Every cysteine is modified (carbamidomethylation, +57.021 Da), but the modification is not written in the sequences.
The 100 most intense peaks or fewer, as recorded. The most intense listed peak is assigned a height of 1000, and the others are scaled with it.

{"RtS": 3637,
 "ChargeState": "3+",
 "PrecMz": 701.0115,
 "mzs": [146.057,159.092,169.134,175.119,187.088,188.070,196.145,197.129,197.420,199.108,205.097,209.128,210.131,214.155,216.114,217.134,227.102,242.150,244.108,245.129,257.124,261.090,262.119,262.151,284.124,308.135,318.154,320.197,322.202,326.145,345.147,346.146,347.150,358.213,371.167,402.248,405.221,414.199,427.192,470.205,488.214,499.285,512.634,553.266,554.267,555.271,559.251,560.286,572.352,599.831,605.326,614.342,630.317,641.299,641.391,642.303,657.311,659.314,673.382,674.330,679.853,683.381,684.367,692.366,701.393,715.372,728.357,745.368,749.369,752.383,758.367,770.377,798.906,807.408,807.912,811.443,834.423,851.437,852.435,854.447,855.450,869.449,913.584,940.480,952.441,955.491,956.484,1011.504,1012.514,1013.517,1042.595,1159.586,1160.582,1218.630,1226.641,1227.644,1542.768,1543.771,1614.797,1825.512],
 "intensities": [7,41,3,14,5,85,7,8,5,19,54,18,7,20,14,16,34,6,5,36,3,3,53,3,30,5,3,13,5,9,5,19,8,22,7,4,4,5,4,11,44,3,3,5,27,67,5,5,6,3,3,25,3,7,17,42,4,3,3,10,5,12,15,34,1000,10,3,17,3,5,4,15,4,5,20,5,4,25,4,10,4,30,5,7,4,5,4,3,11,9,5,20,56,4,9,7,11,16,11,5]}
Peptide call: TSHTTNKVPFIMANAPEGW, near certain, 99%
PTMs: none
Monoisotopic mass: 2100.0099 Da
Precursor error: +1.3 ppm
Intensity explained: 18%
Bonds covered: 9 of 18
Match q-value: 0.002
Taxon: Sordaria macrospora
Residues the ladder does not order: T1-H3, T5-K7, P9-I11, M12-N14, P16-E17
What each peak is: y1 (205.097); y2 (262.119); y4 (488.214); imm W (159.092); internal PEG (284.124); b8 (869.449); b8-H2O (851.437); internal PFI (358.213); b14 iso1 (1543.771); b7 (770.377); b14 (1542.768); y4-H2O (470.205); internal PFIMAN (674.330); b3 (326.145); b11 (1226.641); b11 iso1 (1227.644); y5 (559.251); b15++ (807.408); b3-H2O (308.135); y1-H2O (187.088); y2-H2O (244.108); internal PFIMA (560.286); b8-H2O iso1 (852.435); b4 (427.192); internal ANA (257.124)

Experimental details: This sample is of Sordaria macrospora origin. The sample: strain: R19027 (wild type); genotype: wild type; genome: PRJNA391581; material: mycelium; time: 7 days; medium: BMM liquid medium; method: trypsin digestion, pH 8. Proteins were digested with trypsin.